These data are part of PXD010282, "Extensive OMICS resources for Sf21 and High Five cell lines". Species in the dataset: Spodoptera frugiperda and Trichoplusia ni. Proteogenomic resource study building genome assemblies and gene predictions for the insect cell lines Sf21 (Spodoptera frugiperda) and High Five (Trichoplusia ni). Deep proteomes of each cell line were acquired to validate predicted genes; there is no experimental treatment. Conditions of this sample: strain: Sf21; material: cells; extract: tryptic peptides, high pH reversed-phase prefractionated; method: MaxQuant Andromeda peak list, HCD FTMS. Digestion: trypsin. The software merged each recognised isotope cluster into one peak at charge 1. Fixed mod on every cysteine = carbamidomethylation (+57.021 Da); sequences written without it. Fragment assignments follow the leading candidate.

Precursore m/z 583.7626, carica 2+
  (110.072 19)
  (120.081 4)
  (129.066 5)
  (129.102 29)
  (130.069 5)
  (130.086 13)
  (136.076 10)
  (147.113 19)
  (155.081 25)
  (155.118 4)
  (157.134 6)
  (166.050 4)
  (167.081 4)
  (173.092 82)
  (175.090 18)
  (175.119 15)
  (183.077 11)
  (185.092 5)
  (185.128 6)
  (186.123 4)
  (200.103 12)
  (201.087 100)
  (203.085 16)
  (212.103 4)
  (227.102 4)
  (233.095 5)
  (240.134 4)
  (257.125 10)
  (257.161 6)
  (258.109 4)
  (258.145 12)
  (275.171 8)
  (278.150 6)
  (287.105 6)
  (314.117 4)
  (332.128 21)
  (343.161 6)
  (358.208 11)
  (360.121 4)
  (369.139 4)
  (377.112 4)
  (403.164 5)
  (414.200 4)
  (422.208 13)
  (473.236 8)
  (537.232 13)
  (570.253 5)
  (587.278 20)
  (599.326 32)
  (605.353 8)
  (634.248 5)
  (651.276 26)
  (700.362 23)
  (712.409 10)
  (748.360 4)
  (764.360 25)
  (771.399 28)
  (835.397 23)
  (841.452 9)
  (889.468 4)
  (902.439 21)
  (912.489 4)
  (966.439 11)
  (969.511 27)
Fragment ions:
y1 +K	147.113
y2 +Q	275.171
y3 +M[Oxidation]	422.208
y4 +D	537.232
y5 +N	651.276
y6 +L	764.360
y7 +A	835.397
y8 +M	966.439
b2 +AE	201.087
b3 +M	332.128
b4 +A	403.164
y1-H2O	129.102
y1-NH3	130.086
y2-H2O	257.161
y2-NH3	258.145
y3-CH4SO	358.208
y4-CH4SO	473.236
y5-CH4SO	587.278
y5-NH3	634.248
y6-CH4SO	700.362
y7-CH4SO	771.399
y8-CH4SO	902.439
b2-H2O	183.077
b3-H2O	314.117
a2	173.092
int. AL-CO	157.134
int. MA-CO	175.090
int. AL	185.128
int. MA	203.085
int. LND	343.161
int. NDM[Oxidation]	377.112
int. ALND	414.200
Sequences that fit:
1. AEMALNDM[Oxidation]QK [0.99]
Modified residues: oxidation on M8; Chemical formula: C46H79N13O18S2; Explained intensity: 69%; Bonds covered: 8 of 9; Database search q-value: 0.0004; Order not fixed by the main ion series: A1-E2